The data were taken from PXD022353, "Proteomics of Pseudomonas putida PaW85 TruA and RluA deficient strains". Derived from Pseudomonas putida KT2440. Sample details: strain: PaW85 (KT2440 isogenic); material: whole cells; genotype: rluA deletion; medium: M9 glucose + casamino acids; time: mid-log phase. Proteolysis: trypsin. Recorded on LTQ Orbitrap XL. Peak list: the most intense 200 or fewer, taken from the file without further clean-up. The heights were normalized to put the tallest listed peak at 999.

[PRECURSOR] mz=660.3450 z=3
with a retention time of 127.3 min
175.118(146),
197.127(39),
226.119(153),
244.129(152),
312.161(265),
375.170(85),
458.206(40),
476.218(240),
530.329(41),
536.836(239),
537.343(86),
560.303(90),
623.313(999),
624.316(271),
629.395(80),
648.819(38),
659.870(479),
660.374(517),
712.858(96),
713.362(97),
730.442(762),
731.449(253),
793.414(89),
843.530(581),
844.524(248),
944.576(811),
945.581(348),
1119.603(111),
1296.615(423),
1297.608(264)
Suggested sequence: AAVEAIKPGAYDGLPYTSR
Conf.: probable
Molecular formula: C89H139N23O28
Mass error: -1.4 ppm
Share of listed intensity explained: 35%
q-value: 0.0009
Protein: aconitate hydratase (acnA-II, Q88KF4)
Protein positions: 21-39
Taxon: Pseudomonas putida
Precursor neutral mass: 1978.013 Da
Stretches of unproven order: A1-I6, P8-D12, G13-L14, P15-S18
Ions assigned: 175.12 y1, 623.31 y5, 312.16 y5++, 793.41 y7, 1296.62 y12, 648.82 y12++, 712.86 y13++, 226.12 int PGA, 624.32 y5 isotope, 713.36 y13++ isotope, 1297.61 y12 isotope
Apparently also in the isolation window: MDKTITVLIER (2+), giving 375.17 b3, 476.22 b4, 530.33 y4, 629.40 y5, 730.44 y6, 843.53 y7, 944.58 y8